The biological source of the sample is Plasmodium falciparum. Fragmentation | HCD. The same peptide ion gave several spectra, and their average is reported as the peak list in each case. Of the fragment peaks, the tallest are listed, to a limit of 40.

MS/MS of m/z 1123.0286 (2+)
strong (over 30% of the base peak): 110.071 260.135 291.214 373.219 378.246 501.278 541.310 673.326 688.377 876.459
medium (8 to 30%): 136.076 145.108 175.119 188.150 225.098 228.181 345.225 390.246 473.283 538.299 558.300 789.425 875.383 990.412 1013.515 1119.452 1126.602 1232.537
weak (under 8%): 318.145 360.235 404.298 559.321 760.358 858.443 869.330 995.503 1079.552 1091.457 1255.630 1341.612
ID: [iTRAQ4plex]-DLQGDSDDELHSTFYSK[iTRAQ4plex] (99%)
Modified residues: an iTRAQ 4-plex tag on the N-terminus and an iTRAQ 4-plex tag on K17
Bonds covered: 16 of 16
Residues the ladder does not order: none
Peak identities: b1 at 260.135; y1 at 291.214; y2 at 378.246; y6 at 876.459; y3 at 541.310; b3 at 501.278; b5 at 673.326; Imm-H at 110.071; b2 at 373.219; y4 at 688.377; y7 at 1013.515; b9 at 1119.452; y5 at 789.425; b8 at 990.412; cleaved tag at 145.108; a3 at 473.283; a2 at 345.225; b7 at 875.383; Imm-Y at 136.076; b10 at 1232.537; b4 at 558.300; int. HS at 225.098; y8 at 1126.602; y7-18 at 995.503; y2-18 at 360.235; y6-18 at 858.443; a9 at 1091.457; b6 at 760.358; y9 at 1255.630